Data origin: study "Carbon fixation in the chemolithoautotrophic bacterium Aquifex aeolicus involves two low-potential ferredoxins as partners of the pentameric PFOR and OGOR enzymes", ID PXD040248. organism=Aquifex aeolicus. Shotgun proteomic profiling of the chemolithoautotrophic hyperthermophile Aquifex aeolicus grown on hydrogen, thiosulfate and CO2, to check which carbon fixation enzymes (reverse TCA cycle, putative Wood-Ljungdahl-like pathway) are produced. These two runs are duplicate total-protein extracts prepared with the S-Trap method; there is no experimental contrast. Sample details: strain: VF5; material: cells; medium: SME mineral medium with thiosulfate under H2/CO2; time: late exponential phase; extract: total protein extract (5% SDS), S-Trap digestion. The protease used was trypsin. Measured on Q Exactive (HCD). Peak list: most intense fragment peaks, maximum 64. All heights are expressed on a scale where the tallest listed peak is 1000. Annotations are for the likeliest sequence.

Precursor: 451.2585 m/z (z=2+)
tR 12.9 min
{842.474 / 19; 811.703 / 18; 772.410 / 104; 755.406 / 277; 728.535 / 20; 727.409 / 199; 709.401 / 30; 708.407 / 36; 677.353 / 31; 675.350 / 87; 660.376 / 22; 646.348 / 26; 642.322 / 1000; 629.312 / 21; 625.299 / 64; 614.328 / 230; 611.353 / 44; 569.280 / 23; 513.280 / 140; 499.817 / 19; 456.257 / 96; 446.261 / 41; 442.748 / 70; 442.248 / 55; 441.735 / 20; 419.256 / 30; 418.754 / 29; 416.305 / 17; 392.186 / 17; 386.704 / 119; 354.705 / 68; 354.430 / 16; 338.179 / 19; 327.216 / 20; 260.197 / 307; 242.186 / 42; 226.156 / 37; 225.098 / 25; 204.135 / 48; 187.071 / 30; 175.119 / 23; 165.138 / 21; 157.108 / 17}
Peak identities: 260.197 y2 +LK, 446.261 y4 +GE, 646.348 y6 +AE, 327.216 b3 +RVA, 456.257 b4 +E, 513.280 b5 +G, 642.322 b6 +E, 755.406 b7 +L, 242.186 y2-H2O, 629.312 y6-NH3, 625.299 b6-NH3, 614.328 a6, 727.409 a7, 442.748 precursor-NH3(2+), 187.071 EG internal
Assignment: RVAEGELK
Estimated probability: 99%
Not ruled out: n/a
PTMs: none | Chemical formula: C38H68N12O13 | Calculated monoisotopic mass: 900.5029 Da | Share of listed intensity explained: 72% | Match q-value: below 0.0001 | Protein match: CRISPR type III-B/RAMP module-associated protein Cmr5 (aq_384, O66705) | Organism: Aquifex aeolicus | Order not shown by the fragments: R1-V2